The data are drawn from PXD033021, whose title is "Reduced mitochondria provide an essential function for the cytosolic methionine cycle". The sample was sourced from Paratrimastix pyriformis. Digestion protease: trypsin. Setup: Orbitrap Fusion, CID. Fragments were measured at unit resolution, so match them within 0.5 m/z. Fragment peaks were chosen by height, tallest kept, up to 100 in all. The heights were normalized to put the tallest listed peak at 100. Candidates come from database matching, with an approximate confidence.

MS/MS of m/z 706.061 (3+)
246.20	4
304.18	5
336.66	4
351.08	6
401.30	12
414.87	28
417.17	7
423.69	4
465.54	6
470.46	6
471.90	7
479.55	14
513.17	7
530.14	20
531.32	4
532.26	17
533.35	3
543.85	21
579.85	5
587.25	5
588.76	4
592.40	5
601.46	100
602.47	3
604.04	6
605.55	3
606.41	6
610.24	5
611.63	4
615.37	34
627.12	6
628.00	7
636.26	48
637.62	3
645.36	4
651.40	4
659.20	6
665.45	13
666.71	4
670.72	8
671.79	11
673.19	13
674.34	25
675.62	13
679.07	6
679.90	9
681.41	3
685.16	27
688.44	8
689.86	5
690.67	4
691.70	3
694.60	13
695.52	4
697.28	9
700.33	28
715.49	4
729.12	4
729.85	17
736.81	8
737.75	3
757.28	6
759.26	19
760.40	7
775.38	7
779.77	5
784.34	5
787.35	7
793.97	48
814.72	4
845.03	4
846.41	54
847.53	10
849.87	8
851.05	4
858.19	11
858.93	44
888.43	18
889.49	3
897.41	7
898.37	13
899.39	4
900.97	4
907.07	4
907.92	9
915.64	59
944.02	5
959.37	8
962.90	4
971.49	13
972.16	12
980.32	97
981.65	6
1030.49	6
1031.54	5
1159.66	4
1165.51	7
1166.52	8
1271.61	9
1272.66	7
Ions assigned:
y3	401.30
y4	530.14
y5	659.20
y6	787.35
y8	1030.49
b1	587.25
b2	700.33
b3++	414.87
b4++	479.55
b5++	543.85
b6++	601.46
b7++	665.45
b8++	729.85
b9++	793.97
b10++	858.93
b12++	971.49
y7-NH3	898.37
b10-NH3++ or b10-H2O++	849.87
y4 iso1	531.32
y7-NH3 iso1	899.39
Peptide: (tmt)-K(tmt)IQEEDQQEELLR (confident)
PTMs: a TMT 6/10/11-plex tag on the N-terminus and a TMT 6/10/11-plex tag on K1
Calculated mass: 2115.1577 Da
Intensity explained: 33%
Bonds covered: 11 of 12
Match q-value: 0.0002
Protein match: Meiosis-specific nuclear structural protein 1 (PAPYR_3544, A0ABQ8UR29)
Precursor neutral mass: 2115.161 Da
Residues whose order the peaks leave open: none